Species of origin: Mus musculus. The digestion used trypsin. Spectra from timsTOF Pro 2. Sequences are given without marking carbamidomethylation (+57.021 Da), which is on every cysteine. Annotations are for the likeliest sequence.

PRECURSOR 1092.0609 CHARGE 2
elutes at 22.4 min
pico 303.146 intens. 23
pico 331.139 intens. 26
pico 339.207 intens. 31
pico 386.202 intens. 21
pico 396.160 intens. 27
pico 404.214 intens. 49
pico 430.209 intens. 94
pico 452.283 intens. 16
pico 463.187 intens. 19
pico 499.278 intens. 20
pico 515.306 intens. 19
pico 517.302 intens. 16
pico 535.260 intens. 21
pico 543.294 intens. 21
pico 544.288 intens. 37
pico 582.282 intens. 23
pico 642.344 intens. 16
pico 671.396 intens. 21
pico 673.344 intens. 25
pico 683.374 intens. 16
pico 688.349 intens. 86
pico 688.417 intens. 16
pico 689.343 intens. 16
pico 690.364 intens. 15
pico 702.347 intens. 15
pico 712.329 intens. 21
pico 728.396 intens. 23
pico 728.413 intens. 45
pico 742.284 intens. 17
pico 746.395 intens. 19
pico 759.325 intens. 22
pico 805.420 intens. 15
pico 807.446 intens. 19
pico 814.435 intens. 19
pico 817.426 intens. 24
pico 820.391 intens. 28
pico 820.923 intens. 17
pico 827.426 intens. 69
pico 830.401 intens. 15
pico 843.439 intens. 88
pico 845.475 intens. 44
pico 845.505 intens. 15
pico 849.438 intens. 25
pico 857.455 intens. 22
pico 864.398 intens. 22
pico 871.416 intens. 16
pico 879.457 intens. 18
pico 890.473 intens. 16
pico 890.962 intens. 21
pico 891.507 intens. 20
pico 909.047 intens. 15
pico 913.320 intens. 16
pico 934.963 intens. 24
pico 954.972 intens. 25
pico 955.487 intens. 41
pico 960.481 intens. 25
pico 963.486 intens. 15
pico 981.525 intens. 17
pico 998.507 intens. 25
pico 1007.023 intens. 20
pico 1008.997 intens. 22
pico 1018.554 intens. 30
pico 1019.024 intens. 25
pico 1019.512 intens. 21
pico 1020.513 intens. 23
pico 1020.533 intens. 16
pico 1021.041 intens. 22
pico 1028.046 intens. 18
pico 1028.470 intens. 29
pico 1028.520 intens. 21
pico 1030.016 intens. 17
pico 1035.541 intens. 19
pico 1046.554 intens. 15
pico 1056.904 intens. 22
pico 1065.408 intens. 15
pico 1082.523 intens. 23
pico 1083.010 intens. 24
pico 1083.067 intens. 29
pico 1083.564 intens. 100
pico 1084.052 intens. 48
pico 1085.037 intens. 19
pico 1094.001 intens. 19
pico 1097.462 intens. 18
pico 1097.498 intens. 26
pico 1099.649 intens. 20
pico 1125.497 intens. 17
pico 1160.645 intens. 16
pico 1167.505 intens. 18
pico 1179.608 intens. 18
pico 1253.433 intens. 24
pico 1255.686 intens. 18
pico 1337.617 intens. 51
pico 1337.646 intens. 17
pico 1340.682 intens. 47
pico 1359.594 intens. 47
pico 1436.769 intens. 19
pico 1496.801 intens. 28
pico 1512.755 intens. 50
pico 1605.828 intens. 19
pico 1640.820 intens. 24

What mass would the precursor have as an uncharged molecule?
The value is 2182.107 Da, the product of (m/z − 1.00728) and 2.

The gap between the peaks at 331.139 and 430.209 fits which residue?
The observed gap, 99.070, agrees with the residue mass of valine (V), 99.068.

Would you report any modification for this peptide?
No.

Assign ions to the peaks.
y(3) +EQK (404.214) | y(5) +HF (688.349) | y(11)(2+) (642.344) | y(12) +G (1340.682) | y(14) +GD (1512.755) | y(15) +K (1640.820) | y(15)(2+) (820.923) | y(18)(2+) +CVL (1007.023) | b(3) +AVC (331.139) | b(4) +V (430.209) | b(5) +L (543.294) | b(6) +K (671.396) | b(7) +G (728.413) | b(8) +D (843.439) | b(17)(2+) (890.473) | b(18)(2+) +E (954.972) | b(19)(2+) +Q (1019.024) | y(3)-H2O (386.202) | y(18)-NH3(2+) (998.507) | a(3) (303.146) | p-H2O(2+) (1083.067) | p-NH3(2+) (1083.564)

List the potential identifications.
1) AVCVLKGDGPVQGTIHFEQK (firm, 99%)

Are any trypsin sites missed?
1 skipped, after K6.

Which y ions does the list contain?
y3, y5, y11, y12, y14, y15 and y18.

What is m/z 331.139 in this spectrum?
m/z 331.139 represents b(3), namely the first 3 residues (AVC), charge 1+.

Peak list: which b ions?
b3, b4, b5, b6, b7, b8, b17, b18 and b19.